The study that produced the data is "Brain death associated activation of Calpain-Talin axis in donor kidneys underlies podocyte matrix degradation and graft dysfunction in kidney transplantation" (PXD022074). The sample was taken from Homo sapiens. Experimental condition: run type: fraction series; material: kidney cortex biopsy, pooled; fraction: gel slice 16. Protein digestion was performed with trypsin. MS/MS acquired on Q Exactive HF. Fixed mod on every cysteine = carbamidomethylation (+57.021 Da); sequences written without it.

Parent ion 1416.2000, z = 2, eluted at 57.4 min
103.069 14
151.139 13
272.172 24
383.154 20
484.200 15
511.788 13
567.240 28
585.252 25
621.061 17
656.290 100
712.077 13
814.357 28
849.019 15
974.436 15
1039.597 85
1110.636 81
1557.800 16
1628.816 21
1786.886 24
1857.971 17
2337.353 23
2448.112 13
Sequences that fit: {"[Acetyl]-ADTATTASAAAASAASASSDAPPFQLGKPR": "60%"}
Neutral mass: 2830.385 Da
Identified fragments: 272.17 is y2 +PR; 1039.60 is y9; 1110.64 is y10 +A; 1557.80 is y15; 1628.82 is y16 +A; 1786.89 is y18 +SA; 1857.97 is y19 +A; 974.44 is b11; 383.15 is b4-H2O; 484.20 is b5-H2O; 585.25 is b6-H2O; 656.29 is b7-H2O; 814.36 is b9-H2O